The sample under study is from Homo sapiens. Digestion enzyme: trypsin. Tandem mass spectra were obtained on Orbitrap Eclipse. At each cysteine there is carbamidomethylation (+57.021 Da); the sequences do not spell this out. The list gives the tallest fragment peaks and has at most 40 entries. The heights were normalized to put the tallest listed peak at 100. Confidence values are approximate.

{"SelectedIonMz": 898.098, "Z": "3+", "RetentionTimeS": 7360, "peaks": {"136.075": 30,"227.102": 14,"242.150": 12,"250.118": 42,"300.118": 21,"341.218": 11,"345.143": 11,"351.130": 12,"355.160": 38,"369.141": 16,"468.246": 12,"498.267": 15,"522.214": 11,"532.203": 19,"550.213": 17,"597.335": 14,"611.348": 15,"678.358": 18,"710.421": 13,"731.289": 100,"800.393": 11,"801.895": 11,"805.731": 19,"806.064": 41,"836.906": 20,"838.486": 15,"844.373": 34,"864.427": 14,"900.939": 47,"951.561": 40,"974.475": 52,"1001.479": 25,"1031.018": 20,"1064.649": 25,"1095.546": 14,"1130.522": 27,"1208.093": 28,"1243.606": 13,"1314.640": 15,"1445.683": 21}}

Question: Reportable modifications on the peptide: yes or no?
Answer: No reportable modification.

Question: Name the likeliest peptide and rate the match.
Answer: NYPEQLFGAAGVMAIEHADFAGVER, very strong

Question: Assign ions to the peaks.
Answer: 974.475 is y19(2+), 900.939 is y18(2+), 250.118 is a2, 806.064 is y23(3+) isotope, 355.160 is internal PEQ, 136.075 is imm(Y), 1208.093 is y23(2+), 1130.522 is y10, 1001.479 is y9, 1445.683 is y13, 1031.018 is y20(2+), 836.906 is y16(2+), 805.731 is y23(3+), 678.358 is y6, 1314.640 is y12, 864.427 is y8, 1243.606 is y11, 468.246 is internal PEQL